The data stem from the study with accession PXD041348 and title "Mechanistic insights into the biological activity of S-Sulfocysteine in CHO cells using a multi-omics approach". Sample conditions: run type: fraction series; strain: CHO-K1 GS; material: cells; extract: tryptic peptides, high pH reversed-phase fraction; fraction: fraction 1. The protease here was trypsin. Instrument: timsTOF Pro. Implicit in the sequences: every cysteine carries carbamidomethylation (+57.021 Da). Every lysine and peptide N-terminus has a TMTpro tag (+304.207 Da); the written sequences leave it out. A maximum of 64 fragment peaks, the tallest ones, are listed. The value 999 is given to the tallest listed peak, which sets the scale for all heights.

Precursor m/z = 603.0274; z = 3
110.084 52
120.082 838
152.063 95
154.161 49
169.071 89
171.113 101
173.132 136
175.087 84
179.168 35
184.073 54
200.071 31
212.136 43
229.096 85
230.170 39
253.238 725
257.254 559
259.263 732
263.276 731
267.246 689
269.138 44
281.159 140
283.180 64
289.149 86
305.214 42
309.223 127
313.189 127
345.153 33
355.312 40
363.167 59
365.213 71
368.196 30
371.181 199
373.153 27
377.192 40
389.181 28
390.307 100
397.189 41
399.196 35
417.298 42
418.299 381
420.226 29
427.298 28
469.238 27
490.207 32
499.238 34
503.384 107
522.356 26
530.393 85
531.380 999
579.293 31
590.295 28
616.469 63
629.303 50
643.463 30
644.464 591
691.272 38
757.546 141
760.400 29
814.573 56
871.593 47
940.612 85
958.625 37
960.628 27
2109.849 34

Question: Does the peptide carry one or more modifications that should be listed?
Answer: The answer is no.

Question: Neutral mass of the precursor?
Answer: It is 1806.060 Da, since (m/z − 1.00728) × 3 gives that value.

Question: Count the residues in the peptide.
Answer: Length: 15 residues.

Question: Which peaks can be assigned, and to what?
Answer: {"418.299": "b1 +I", "531.380": "b2 +L", "644.464": "b3 +I", "757.546": "b4 +I", "814.573": "b5 +G", "871.593": "b6 +G", "958.625": "b7 +S", "171.113": "y2-H2O", "940.612": "b7-H2O", "390.307": "a1", "503.384": "a2", "616.469": "a3", "345.153": "NFT-H2O internal", "363.167": "NFT internal", "120.082": "imm F", "305.214": "whole tag"}

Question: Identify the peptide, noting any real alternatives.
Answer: ILIIGGSIANFTNVA
Confidence in the match: confident, 99%

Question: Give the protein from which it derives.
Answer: ATP-citrate synthase (Acly, A0A9J7GE25), residues 337 to 351 (not unique: other genes encoding it, 5).

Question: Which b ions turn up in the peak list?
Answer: b1, b2, b3, b4, b5, b6 and b7.